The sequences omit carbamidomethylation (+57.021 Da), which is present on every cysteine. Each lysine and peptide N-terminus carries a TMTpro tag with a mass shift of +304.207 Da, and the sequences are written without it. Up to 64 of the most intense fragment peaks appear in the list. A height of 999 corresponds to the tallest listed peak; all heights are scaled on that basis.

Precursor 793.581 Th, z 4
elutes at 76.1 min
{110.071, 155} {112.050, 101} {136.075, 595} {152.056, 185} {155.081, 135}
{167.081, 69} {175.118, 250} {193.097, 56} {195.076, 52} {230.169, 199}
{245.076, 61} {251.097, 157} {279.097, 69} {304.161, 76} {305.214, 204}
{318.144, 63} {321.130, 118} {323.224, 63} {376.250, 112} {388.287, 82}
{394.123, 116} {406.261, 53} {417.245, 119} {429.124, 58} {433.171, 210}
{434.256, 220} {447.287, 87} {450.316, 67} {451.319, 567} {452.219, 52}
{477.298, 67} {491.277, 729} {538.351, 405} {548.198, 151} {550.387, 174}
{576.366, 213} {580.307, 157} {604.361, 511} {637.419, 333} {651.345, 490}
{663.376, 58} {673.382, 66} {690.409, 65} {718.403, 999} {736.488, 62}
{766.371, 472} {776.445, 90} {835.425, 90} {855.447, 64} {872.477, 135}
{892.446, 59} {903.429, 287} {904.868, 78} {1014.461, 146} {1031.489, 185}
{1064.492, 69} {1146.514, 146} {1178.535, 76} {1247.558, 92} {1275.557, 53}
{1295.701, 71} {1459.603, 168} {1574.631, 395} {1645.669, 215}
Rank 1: EGINPGYDDYADS(+79.97)DEDQHDAYLER
Conf.: 0.99
Calculated mass: 3170.2951 Da
Bonds covered: 15 of 23
Taxon: Mus musculus
Observed mass: 3170.295 Da
Identified fragments:
175.118 y1 +R
304.161 y2 +E
417.245 y3 +L
580.307 y4 +Y
651.345 y5 +A
766.371 y6 +D
903.429 y7 +H
452.219 y7^2+
1031.489 y8 +Q
1146.514 y9 +D
1275.557 y10 +E
434.256 b1 +E
491.277 b2 +G
604.361 b3 +I
718.403 b4 +N
872.477 b6 +PG
1014.461 y8-17
1459.603 y12-98
1574.631 y13-98
1645.669 y14-98
904.868 y15-98^2+
855.447 b6-17
406.261 a1
576.366 a3
690.409 a4
155.081 internal-PG
245.076 internal-DE
279.097 internal-YD
318.144 internal-PGY
394.123 internal-YDD
433.171 internal-PGYD
548.198 internal-PGYDD
110.071 immonium H
136.075 immonium Y
305.214 tag ion

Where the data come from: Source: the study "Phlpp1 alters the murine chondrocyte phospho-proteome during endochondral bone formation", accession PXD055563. Sample origin: Mus musculus. The study asks whether the phosphatases Phlpp1 and Phlpp2 regulate endochondral ossification and how their loss changes chondrocyte signaling. Chondrocytes from wild type, Phlpp1-/-, Phlpp2-/- and Phlpp1/2 double knockout mice were profiled by TMTpro-multiplexed total and phospho-proteomics, alongside transcriptomics. The sample: material: chondrocytes; extract: phosphopeptide enriched (Fe-NTA); fraction: 01. Protease used: trypsin. MS instrument: Orbitrap Fusion Lumos.